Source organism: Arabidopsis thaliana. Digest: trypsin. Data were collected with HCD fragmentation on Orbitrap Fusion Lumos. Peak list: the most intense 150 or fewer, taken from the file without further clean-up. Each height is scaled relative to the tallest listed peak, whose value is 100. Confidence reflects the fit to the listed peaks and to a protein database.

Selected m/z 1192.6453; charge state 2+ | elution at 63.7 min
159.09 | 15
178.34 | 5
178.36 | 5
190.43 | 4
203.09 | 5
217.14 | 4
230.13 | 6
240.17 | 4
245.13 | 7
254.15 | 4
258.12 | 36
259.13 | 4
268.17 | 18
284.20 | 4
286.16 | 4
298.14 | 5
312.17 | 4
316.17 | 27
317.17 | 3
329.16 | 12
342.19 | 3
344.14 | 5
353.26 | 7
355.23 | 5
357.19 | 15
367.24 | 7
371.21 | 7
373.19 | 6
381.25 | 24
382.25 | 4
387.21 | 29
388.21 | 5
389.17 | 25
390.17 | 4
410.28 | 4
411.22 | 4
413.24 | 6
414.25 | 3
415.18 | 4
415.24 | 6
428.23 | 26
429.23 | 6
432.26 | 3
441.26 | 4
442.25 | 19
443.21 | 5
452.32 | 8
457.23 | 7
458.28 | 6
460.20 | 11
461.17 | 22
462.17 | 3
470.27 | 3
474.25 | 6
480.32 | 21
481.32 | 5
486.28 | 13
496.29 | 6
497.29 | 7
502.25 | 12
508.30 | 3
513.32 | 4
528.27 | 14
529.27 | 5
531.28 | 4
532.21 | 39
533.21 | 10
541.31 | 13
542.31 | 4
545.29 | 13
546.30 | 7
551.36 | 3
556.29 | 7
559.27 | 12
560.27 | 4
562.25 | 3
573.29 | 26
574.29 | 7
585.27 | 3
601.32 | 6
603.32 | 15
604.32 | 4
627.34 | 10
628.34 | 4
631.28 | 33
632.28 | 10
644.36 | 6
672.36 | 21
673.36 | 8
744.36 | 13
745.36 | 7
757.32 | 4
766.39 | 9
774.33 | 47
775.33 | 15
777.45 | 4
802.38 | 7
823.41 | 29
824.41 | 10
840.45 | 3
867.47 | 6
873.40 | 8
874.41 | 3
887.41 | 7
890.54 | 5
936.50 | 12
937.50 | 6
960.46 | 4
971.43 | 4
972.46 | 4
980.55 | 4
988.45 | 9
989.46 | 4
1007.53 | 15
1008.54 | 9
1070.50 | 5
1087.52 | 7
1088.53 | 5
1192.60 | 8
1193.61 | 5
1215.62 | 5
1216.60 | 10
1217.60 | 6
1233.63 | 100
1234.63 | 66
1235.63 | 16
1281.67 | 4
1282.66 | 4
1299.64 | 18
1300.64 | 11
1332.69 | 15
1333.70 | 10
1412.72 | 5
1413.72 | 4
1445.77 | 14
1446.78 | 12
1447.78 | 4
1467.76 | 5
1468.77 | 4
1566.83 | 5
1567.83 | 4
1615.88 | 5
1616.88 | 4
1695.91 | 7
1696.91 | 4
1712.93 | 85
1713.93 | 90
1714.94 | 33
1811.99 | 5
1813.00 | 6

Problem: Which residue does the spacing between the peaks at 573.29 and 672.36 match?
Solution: The residue matching the gap of 99.07 is valine (V), residue mass 99.07.

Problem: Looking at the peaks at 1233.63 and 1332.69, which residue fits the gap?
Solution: A residue mass of 99.07, that of valine (V), matches the observed gap of 99.06.

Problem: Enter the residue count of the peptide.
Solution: A total of 22 residues.

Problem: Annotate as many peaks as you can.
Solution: y3 +WVK 432.26, y5 +GN 603.32, y6 +Y 766.39, y7 +G 823.41, y8 +L 936.50, y9 +A 1007.53, y11 +PE 1233.63, y12 +V 1332.69, y13 +L 1445.77, y15 +GI 1615.88, y16 +P 1712.93, y17 +V 1811.99, b2 +WA 258.12, b3 +M 389.17, b4 +L 502.25, b5 +A 573.29, b6 +V 672.36, y3-H2O 414.25, y3-NH3 415.24, y11-H2O 1215.62, y11-NH3 1216.60, y16-NH3 1695.91, a2 230.13, a4 474.25, a5 545.29, a6 644.36, VPG internal 254.15, AVP internal 268.17, LAV internal 284.20, PEA internal 298.14, AML internal 316.17, VPGI internal 367.24, LAVP internal 381.25, AMLA internal 387.21, PEAL internal 411.22, PGILV internal 480.32, imm W 159.09, b2 isotope 259.13, AML internal isotope 317.17, LAVP internal isotope 382.25, AMLA internal isotope 388.21, b3 isotope 390.17, PGILV internal isotope 481.32, a5 isotope 546.30, b5 isotope 574.29, y5 isotope 604.32, b6 isotope 673.36, y7 isotope 824.41, y8 isotope 937.50, y9 isotope 1008.54, y11-NH3 isotope 1217.60, y11 isotope 1234.63, y11 2nd isotope 1235.63, y12 isotope 1333.70, y13 isotope 1446.78, y13 2nd isotope 1447.78, y15 isotope 1616.88, y16-NH3 isotope 1696.91, y16 isotope 1713.93, y16 2nd isotope 1714.94, y17 isotope 1813.00

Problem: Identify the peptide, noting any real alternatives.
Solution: WAMLAVPGILVPEALGYGNWVK
How sure: 99%

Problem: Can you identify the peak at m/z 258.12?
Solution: The peak at m/z 258.12 is the ion b2, which here means the first 2 residues (WA), charge 1+.

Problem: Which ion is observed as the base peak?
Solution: m/z 1233.63 is due to y11, that is, the last 11 residues (PEALGYGNWVK), charge 1+.